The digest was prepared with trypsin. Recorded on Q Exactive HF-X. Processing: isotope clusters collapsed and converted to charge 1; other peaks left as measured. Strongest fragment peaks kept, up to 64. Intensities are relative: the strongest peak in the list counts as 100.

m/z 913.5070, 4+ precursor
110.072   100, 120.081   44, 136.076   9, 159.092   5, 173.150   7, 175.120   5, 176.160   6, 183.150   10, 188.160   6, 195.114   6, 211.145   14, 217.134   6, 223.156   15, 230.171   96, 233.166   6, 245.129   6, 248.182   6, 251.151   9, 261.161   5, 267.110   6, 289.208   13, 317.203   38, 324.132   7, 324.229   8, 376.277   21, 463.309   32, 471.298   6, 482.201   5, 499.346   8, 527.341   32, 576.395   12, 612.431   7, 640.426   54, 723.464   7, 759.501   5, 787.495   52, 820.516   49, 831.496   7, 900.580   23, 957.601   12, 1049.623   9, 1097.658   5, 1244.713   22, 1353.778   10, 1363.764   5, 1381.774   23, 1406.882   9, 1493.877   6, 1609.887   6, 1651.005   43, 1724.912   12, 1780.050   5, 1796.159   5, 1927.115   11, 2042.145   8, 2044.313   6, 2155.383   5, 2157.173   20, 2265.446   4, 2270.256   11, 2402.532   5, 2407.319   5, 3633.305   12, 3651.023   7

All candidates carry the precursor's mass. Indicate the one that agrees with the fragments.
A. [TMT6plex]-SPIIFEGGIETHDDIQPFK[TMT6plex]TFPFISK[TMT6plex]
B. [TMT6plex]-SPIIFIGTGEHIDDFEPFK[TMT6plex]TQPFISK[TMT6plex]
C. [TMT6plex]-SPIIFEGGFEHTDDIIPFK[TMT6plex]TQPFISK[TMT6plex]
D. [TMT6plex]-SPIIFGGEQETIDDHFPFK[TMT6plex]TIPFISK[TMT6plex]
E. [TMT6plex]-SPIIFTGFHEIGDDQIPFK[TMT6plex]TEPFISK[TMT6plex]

B. Number of matched b and y ions: 9 for A, 24 for B, 12 for C, 9 for D and 9 for E.

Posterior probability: 99%
Explained peaks:
| m/z | ion |
|---|---|
| 376.277 | y_1 |
| 463.309 | y_2 |
| 576.395 | y_3 |
| 723.464 | y_4 |
| 820.516 | y_5 |
| 1049.623 | y_7 |
| 1406.882 | y_8 |
| 1651.005 | y_10 |
| 1780.050 | y_11 |
| 1927.115 | y_12 |
| 2042.145 | y_13 |
| 2157.173 | y_14 |
| 2270.256 | y_15 |
| 2407.319 | y_16 |
| 317.203 | b_1 |
| 527.341 | b_3 |
| 640.426 | b_4 |
| 787.495 | b_5 |
| 900.580 | b_6 |
| 957.601 | b_7 |
| 1244.713 | b_10 |
| 1381.774 | b_11 |
| 1609.887 | b_13 |
| 1724.912 | b_14 |
| 223.156 | y_2-H2O++ |
| 1097.658 | b_9-H2O |
| 1363.764 | b_11-H2O |
| 289.208 | a_1 |
| 499.346 | a_3 |
| 612.431 | a_4 |
| 759.501 | a_5 |
| 1353.778 | a_11 |
| 3651.023 | prec |
| 183.150 | internal PI-CO |
| 211.145 | internal PI |
| 217.134 | internal PF-CO |
| 233.166 | internal IF-CO |
| 245.129 | internal PF |
| 251.151 | internal HI |
| 261.161 | internal IF |
| 267.110 | internal EH |
| 324.132 | internal GEH |
| 324.229 | internal PII |
| 471.298 | internal PIIF |
| 831.496 | internal PFK[TMT6plex]TQ |
| 110.072 | Imm-H |
| 120.081 | Imm-F |
| 230.171 | cleaved tag |